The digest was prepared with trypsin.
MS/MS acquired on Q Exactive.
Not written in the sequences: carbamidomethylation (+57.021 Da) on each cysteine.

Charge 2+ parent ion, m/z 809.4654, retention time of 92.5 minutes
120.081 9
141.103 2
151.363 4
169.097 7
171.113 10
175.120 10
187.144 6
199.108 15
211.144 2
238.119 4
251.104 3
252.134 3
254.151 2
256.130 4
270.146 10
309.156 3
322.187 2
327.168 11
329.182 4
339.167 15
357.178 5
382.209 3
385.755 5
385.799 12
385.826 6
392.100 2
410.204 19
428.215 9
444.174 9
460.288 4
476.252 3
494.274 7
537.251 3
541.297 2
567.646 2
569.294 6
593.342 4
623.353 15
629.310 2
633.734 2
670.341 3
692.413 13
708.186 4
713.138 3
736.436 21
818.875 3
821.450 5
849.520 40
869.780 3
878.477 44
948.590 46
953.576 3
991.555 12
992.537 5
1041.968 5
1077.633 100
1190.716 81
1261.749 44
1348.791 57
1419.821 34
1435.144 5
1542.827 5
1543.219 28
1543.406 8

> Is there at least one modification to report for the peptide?
No, there is none to report.

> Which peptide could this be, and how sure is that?
* TPASAIEVLLYTIAR (confidence 99%)

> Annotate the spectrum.
175.120 is y1, 460.288 is y4, 623.353 is y5, 736.436 is y6, 849.520 is y7, 948.590 is y8, 1077.633 is y9, 1190.716 is y10, 1261.749 is y11, 1348.791 is y12, 1419.821 is y13, 199.108 is b2, 270.146 is b3, 357.178 is b4, 428.215 is b5, 541.297 is b6, 670.341 is b7, 252.134 is b3-H2O, 339.167 is b4-H2O, 410.204 is b5-H2O, 171.113 is a2, 329.182 is a4, 141.103 is PA-CO internal, 169.097 is PA internal, 238.119 is PAS-H2O internal, 256.130 is PAS internal, 327.168 is PASA internal, 569.294 is PASAIE internal

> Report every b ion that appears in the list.
b2, b3, b4, b5, b6 and b7.

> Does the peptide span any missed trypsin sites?
Zero.

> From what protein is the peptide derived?
Transporter (FUT82_04500, A0A0B7GXT0, Treponema phagedenis), residues 88 to 102.